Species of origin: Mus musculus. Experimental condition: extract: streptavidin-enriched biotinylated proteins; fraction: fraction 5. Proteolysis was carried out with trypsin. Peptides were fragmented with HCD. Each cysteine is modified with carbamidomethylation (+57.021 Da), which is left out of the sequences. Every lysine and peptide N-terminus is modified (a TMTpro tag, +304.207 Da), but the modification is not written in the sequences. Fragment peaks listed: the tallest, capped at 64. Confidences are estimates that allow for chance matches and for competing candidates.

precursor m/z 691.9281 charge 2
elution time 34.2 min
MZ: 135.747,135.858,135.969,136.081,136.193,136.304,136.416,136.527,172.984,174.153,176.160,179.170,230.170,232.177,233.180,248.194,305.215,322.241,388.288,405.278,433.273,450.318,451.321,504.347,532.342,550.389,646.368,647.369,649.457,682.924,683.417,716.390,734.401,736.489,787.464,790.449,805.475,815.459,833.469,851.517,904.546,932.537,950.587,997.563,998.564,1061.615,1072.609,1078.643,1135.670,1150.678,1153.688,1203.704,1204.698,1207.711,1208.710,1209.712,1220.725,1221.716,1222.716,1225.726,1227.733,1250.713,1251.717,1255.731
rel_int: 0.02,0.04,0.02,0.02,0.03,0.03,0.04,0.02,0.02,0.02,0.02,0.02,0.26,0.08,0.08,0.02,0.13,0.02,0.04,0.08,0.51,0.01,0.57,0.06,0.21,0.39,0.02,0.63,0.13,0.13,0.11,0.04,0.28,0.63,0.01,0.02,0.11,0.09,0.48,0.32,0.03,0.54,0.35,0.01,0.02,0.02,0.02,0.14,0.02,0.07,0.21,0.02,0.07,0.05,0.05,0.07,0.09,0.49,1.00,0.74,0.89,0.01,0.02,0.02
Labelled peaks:
451.321 → y1 +K
550.389 → y2 +V
649.457 → y3 +V
736.489 → y4 +S
851.517 → y5 +D
950.587 → y6 +V
433.273 → b1 +Q
532.342 → b2 +V
647.369 → b3 +D
734.401 → b4 +S
833.469 → b5 +V
932.537 → b6 +V
716.390 → b4-H2O
815.459 → b5-H2O
405.278 → a1
504.347 → a2
805.475 → a5
904.546 → a6
682.924 → precursor-H2O 2+
683.417 → precursor-NH3 2+
305.215 → whole tag
Leading candidate: QVDSVVK
Confidence: 99%
Mods: only the fixed ones
Molecular formula: C49[13C]14H109N11[15N]4O18
Calculated mass: 1381.8426 Da
Precursor error: -0.7 ppm
Bond coverage: 6 of 6
Observed mass: 1381.842 Da
Cleavage: one end was not made by the enzyme